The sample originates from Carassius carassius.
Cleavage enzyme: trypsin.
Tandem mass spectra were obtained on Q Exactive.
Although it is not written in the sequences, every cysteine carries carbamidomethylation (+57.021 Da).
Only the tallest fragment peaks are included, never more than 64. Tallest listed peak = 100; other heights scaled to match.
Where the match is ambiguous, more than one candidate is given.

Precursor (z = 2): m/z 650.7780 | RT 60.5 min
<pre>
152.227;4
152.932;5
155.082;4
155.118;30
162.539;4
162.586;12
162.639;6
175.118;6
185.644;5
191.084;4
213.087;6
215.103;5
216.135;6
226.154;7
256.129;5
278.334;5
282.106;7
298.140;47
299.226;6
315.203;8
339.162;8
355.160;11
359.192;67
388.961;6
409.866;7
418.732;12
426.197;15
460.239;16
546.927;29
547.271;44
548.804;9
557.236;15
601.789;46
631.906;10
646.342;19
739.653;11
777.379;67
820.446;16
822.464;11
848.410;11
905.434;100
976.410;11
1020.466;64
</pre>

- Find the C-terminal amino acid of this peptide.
  The residue is lysine (K).

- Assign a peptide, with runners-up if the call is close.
  1. S[+79.9663]LDGAMVSTPDK - 99%

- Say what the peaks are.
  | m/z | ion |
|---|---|
| 213.087 | int(PD) |
| 298.140 | b3-H3PO4 |
| 355.160 | b4-H3PO4 |
| 359.192 | y3 |
| 426.197 | b5-H3PO4 |
| 460.239 | y4 |
| 547.271 | y5 |
| 557.236 | b6-H3PO4 |
| 601.789 | p-H3PO4²⁺ |
| 646.342 | y6 |
| 777.379 | y7 |
| 848.410 | y8 |
| 905.434 | y9 |
| 1020.466 | y10 |

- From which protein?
  Protein 4.1 (LOC113119165, A0A6P6RFG0, Carassius auratus), residues 621 to 632 (shared; other genes: 1).

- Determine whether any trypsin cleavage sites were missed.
  Zero.

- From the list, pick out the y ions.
  y3, y4, y5, y6, y7, y8, y9 and y10.